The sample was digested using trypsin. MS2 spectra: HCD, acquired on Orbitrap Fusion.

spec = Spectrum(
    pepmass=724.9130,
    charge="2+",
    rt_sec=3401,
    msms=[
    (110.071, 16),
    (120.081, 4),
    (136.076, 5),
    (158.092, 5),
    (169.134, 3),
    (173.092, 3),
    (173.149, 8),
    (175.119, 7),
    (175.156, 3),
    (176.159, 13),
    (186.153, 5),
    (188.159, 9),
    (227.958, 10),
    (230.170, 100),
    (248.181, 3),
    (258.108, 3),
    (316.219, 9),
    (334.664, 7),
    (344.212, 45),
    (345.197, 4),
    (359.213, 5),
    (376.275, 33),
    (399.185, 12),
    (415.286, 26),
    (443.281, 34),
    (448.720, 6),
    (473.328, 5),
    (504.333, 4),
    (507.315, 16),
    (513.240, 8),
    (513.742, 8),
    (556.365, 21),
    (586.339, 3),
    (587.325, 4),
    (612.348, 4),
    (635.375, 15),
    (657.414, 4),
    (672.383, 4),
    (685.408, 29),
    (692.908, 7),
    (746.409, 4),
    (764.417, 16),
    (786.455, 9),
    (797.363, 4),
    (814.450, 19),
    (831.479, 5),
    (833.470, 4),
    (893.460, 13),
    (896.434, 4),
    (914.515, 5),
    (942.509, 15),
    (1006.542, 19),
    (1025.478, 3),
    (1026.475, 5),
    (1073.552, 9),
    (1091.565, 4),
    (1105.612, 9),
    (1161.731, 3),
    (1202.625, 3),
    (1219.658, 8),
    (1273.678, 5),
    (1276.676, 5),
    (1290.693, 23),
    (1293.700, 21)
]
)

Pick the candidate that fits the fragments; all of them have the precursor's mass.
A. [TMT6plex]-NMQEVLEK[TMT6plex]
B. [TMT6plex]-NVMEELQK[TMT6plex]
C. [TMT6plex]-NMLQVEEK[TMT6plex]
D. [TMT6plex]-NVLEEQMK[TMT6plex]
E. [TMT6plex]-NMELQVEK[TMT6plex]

D.

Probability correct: 0.99
Fragment assignments: 230.170 = cleaved tag, 344.212 = b1, 443.281 = b2, 376.275 = y1, 685.408 = b4, 415.286 = a2, 556.365 = b3, 814.450 = b5, 1006.542 = y6, 764.417 = y4, 507.315 = y2, 635.375 = y3, 942.509 = b6, 893.460 = y5, 786.455 = a5, 1073.552 = b7, 316.219 = a1, 1105.612 = y7, 914.515 = a6, 657.414 = a4, 746.409 = y4-18, 258.108 = int(EQ)